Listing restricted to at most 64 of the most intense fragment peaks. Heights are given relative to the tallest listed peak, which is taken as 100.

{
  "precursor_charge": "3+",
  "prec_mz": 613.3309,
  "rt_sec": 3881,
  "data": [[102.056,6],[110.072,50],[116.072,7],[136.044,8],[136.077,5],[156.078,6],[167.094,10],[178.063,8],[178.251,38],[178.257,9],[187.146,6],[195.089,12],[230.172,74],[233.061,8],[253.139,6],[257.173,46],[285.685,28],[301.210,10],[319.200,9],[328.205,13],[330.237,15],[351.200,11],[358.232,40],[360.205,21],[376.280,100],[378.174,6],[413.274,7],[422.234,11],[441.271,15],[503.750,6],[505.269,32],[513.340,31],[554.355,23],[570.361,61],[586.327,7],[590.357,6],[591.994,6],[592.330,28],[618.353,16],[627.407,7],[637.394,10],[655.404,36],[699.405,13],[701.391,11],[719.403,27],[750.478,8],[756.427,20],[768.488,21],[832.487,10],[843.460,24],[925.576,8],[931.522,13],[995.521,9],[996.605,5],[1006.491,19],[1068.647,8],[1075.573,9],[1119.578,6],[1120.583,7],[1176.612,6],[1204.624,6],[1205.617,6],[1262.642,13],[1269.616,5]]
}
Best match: [+229.1629]-QM[+15.9949]LTLM[+31.9898]SGEGHK[+229.1629], 90%
Mods: a TMT 6/10/11-plex tag on the N-terminus, oxidation on M2, dioxidation on M6 and a TMT 6/10/11-plex tag on K12; Mass error: +12.5 ppm; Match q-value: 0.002; Taxon: Desulfitobacterium hafniense; Observed mass: 1836.971 Da; Order not fixed by the main ion series: none
Fragment matches: 102.056 -> imm E, 110.072 -> imm H, 167.094 -> int GH-CO, 195.089 -> int GH, 230.172 -> whole tag, 257.173 -> y2^2+, 285.685 -> y3^2+, 330.237 -> a1, 358.232 -> b1, 376.280 -> y1, 378.174 -> int TLM[+31.9898], 422.234 -> y6^2+, 441.271 -> b2-CH4SO, 503.750 -> y7^2+, 505.269 -> b2, 513.340 -> y2, 554.355 -> b3-CH4SO, 570.361 -> y3, 590.357 -> a3, 591.994 -> p-CH4SO^3+, 618.353 -> b3, 655.404 -> b4-CH4SO, 699.405 -> y4, 701.391 -> b4-H2O, 719.403 -> b4, 756.427 -> y5, 768.488 -> b5-CH4SO, 832.487 -> b5, 843.460 -> y6, 931.522 -> b6-CH4SO, 995.521 -> b6, 1006.491 -> y7, 1075.573 -> b8-CH4SO, 1119.578 -> y8, 1120.583 -> y8 13C, 1204.624 -> b9-CH4SO, 1205.617 -> b9-CH4SO 13C

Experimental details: The material is from Desulfitobacterium hafniense DCB-2. Sample details: strain: DCB-2; material: cells; extract: OFF-Gel peptide fraction; fraction: 10. enzyme=trypsin. Mass spectrometer: Orbitrap Fusion Lumos. Fragmentation method: HCD.